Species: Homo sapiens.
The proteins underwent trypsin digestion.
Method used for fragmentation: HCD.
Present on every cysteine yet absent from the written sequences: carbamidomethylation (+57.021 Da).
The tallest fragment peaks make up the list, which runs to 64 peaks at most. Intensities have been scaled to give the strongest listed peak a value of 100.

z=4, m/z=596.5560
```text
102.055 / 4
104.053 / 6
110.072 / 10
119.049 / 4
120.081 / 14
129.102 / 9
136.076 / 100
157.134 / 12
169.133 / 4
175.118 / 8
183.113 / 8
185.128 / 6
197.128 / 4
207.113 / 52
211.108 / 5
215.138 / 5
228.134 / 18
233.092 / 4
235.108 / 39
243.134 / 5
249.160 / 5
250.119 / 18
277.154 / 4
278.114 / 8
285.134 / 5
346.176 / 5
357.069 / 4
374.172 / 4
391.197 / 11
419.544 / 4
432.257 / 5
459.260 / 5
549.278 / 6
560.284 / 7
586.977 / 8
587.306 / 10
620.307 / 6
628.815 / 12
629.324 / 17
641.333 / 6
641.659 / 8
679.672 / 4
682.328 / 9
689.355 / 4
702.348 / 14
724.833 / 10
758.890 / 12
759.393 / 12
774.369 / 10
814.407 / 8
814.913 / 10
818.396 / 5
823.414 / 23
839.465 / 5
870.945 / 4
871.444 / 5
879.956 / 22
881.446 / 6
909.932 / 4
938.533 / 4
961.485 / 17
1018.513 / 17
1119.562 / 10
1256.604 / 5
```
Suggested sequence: YALNYLELFHTSIEQEKER 0.99
Calculated mass: 2382.1856 Da | Explained intensity: 79% | Protein: E1A-binding protein p400 (EP400, Q96L91) | Protein positions: 2165-2183 | Species: Homo sapiens | Order taken from the database: Y1-A2, L3-N4, S12-I13, Q15-E16, K17-E18
Fragment matches: 102.055 (E immonium), 110.072 (H immonium), 120.081 (F immonium), 136.076 (Y immonium), 157.134 (int AL-CO), 175.118 (y1), 185.128 (int AL), 207.113 (a2), 215.138 (int LE-CO), 228.134 (int LN), 235.108 (b2), 243.134 (int LE), 249.160 (int YL-CO), 250.119 (int NY-CO), 277.154 (int YL), 278.114 (int NY), 285.134 (int FH), 391.197 (int LNY), 419.544 (y10³⁺), 432.257 (y3), 549.278 (y13³⁺), 560.284 (y9²⁺), 586.977 (y14³⁺), 620.307 (y10-NH3²⁺), 628.815 (y10²⁺), 641.333 (y15³⁺), 689.355 (y5), 702.348 (y11²⁺), 758.890 (y12²⁺), 759.393 (y12²⁺ isotope), 814.407 (y13-H2O²⁺), 814.913 (y13-H2O²⁺ isotope), 818.396 (y6), 823.414 (y13²⁺), 870.945 (y14-H2O²⁺), 871.444 (y14-NH3²⁺), 879.956 (y14²⁺), 961.485 (y15²⁺), 1018.513 (y8), 1119.562 (y9), 1256.604 (y10)